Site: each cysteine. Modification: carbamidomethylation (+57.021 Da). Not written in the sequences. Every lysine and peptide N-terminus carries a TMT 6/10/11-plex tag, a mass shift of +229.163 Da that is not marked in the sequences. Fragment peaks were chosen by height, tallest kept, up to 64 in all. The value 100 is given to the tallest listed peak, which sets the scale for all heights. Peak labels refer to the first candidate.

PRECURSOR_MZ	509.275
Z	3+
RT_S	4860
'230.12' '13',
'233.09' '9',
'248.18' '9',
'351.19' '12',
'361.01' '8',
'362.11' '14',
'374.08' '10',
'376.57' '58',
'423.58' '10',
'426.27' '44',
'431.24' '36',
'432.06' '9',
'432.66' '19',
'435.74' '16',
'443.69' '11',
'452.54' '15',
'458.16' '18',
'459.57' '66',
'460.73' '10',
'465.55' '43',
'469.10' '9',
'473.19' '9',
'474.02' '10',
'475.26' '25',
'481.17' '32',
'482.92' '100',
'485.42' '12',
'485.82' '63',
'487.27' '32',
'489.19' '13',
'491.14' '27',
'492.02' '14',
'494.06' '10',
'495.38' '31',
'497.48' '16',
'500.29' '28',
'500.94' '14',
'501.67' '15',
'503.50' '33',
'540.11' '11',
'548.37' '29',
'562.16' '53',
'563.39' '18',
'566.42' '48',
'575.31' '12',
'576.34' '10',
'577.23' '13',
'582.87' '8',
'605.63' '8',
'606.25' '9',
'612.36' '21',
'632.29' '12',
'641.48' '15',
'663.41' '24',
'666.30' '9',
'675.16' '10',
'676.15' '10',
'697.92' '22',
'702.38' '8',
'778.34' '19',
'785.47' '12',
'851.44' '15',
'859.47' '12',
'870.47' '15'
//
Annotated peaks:
374.08 y3
431.24 y4
562.16 y5
495.38 y9++
666.30 b4
851.44 b6
426.27 b6++
482.92 b7++
548.37 b8++
503.50 precursor-H2O+++
432.06 y4 iso1
Candidate sequences:
#1 LPPEANLMGFAH (confidence 0.85)
Modified residues: only the fixed ones
Matched intensity: 27%
Backbone bonds with an ion: 6 of 11
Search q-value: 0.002
Protein match: Hydrogenase-1 large chain (hyaB, P0ACD8)
Taxon: Escherichia coli
Measured neutral mass: 1524.803 Da
Cleavage: one end was not made by the enzyme

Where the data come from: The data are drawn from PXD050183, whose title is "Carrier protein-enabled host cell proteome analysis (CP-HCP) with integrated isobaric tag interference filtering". Taxonomy: Escherichia coli. Sample conditions: strain: DH5-alpha; material: cell lysate digest; medium: LB broth. The enzyme used for digestion was trypsin. Precursors were fragmented using CID; instrument: Orbitrap Fusion. The fragment scans are low resolution (about ±0.5 m/z).